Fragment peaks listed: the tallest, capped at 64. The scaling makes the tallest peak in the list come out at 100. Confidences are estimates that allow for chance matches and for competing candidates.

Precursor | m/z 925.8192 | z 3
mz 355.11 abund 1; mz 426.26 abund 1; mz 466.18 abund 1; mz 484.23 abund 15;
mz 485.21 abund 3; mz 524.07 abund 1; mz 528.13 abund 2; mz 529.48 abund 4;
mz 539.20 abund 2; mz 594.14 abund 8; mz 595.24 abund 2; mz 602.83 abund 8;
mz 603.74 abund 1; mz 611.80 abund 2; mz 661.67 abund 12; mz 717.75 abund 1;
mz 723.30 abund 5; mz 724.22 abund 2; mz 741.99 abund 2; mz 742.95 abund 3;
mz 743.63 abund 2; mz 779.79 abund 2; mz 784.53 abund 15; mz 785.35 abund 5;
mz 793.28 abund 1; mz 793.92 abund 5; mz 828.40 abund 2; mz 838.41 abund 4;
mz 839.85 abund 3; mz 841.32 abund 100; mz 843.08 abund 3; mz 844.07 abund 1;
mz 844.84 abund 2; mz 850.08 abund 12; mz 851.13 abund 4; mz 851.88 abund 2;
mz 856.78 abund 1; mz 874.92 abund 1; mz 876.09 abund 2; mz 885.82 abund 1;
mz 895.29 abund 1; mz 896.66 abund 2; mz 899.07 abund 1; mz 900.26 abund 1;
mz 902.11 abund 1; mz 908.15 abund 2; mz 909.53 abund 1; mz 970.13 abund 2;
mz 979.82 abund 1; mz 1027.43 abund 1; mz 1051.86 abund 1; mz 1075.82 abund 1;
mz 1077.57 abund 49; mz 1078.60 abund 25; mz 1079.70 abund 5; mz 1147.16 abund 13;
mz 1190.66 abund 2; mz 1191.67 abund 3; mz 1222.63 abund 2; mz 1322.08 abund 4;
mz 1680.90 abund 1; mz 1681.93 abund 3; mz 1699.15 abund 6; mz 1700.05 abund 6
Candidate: (tmt)-AINPAFMTFVYTIPAADPAAPPDR
Estimated probability: 90%
Could also be: -
Formula: C126[13C]4H196N29[15N]O35S
Mass error: +1.9 ppm
Bonds covered: 6 of 23
Protein: FERM domain-containing protein (PAPYR_3103, A0ABQ8UT07)
Taxon: Paratrimastix pyriformis
Measured neutral mass: 2774.436 Da
Marked peaks:
| m/z | ion |
|---|---|
| 484.23 | y_4 |
| 485.21 | y_4 iso1 |
| 539.20 | y_11 2+ |
| 661.67 | b_10 2+ |
| 723.30 | y_7 |
| 724.22 | y_7 iso1 |
| 784.53 | b_12-H2O 2+ |
| 838.41 | y_8 |
| 841.32 | b_13-H2O 2+ |
| 850.08 | b_13 2+ |
| 1077.57 | y_11 |
| 1078.60 | y_11 iso1 |
| 1190.66 | y_12 |
| 1681.93 | b_13-NH3 |
| 1699.15 | b_13 |
| 1700.05 | b_13 iso1 |

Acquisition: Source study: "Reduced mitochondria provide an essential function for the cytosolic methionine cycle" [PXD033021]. The sample is from Paratrimastix pyriformis. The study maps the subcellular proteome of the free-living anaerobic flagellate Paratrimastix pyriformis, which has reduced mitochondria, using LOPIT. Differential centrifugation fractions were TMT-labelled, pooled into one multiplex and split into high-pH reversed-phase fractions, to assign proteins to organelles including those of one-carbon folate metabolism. Sample conditions: material: cells; tmt channels: differential centrifugation subcellular fractions (LOPIT). Cleavage enzyme: trypsin. Fragmentation was carried out by CID, with Orbitrap Fusion as the instrument. Low-resolution MS/MS; allow 0.5 m/z on fragment masses.